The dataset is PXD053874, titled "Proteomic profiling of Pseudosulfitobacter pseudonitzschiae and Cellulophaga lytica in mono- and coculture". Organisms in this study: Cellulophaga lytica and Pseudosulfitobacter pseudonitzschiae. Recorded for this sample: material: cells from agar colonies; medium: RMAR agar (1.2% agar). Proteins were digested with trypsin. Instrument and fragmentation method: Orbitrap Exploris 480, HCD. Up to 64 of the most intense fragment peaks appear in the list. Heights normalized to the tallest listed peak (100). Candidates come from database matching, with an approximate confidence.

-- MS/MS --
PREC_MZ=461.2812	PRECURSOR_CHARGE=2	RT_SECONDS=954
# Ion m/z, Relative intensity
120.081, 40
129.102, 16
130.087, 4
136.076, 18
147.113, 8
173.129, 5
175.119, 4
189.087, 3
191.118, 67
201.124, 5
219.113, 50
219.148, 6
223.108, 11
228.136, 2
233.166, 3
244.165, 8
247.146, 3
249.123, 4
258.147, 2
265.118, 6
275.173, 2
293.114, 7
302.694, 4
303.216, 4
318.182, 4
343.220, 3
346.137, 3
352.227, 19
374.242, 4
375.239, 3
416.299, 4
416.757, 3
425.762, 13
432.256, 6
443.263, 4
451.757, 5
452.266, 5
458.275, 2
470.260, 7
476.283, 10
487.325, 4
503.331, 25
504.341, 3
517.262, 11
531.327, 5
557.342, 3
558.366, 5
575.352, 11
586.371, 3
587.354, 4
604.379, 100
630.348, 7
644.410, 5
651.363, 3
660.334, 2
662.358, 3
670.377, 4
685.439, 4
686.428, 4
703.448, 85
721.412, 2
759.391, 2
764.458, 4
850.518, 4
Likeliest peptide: AFVTSLRK - 0.99
Explained intensity: 72% | Bond coverage: 7 of 7 | Neutral mass: 920.548 Da
Interpreted peaks: 147.113 is y1 | 303.216 is y2 | 416.299 is y3 | 503.331 is y4 | 604.379 is y5 | 302.694 is y5++ | 703.448 is y6 | 352.227 is y6++ | 850.518 is y7 | 425.762 is y7++ | 219.113 is b2 | 318.182 is b3 | 129.102 is y1-H2O | 130.087 is y1-NH3 | 586.371 is y5-H2O | 587.354 is y5-NH3 | 685.439 is y6-H2O | 343.220 is y6-H2O++ | 416.757 is y7-H2O++ | 191.118 is a2 | 173.129 is int(VT-CO) | 189.087 is int(TS) | 201.124 is int(VT) | 219.148 is int(FV-CO) | 247.146 is int(FV) | 458.275 is int(TSLR) | 120.081 is immonium F